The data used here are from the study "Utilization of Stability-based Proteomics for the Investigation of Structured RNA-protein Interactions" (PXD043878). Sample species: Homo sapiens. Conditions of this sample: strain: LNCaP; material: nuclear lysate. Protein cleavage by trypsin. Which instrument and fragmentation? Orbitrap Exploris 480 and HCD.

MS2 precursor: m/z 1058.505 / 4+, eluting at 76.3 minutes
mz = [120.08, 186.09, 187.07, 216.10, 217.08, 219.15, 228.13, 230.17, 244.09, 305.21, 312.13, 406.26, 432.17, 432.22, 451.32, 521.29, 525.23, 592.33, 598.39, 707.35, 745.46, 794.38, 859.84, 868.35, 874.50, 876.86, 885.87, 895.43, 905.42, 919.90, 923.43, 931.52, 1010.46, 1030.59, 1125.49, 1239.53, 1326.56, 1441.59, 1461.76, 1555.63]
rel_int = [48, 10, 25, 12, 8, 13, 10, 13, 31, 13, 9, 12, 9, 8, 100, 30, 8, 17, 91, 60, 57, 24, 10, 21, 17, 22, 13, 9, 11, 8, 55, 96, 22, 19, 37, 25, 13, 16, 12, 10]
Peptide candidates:
- (tmtpro)-TDADSESDNSDNNTIFVQGLGEGVSTDQVGEFFK(tmtpro) (99%)
Modifications: a TMTpro tag on the N-terminus and a TMTpro tag on K34
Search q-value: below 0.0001
Source protein: TATA-binding protein-associated factor 2N (TAF15, Q92804)
Organism: Homo sapiens
Stretches of unproven order: N13-V24, S25-Q28
Peak identities: [(451.32, "y1"), (931.52, "y5"), (598.39, "y2"), (707.35, "b4"), (745.46, "y3"), (923.43, "b6"), (120.08, "immonium F"), (1125.49, "b8"), (244.09, "DQ internal"), (521.29, "b2"), (187.07, "DA internal"), (1239.53, "b9"), (794.38, "b5"), (1010.46, "b7"), (1030.59, "y6"), (592.33, "b3"), (874.50, "y4"), (1441.59, "b11"), (1326.56, "b10"), (305.21, "whole tag"), (406.26, "b1"), (216.10, "NT internal"), (1461.76, "y10"), (905.42, "b6-H2O"), (1555.63, "b12"), (228.13, "VQ internal"), (186.09, "QG internal"), (432.17, "STDQ internal"), (895.43, "a6"), (217.08, "SE internal"), (432.22, "FVQG internal")]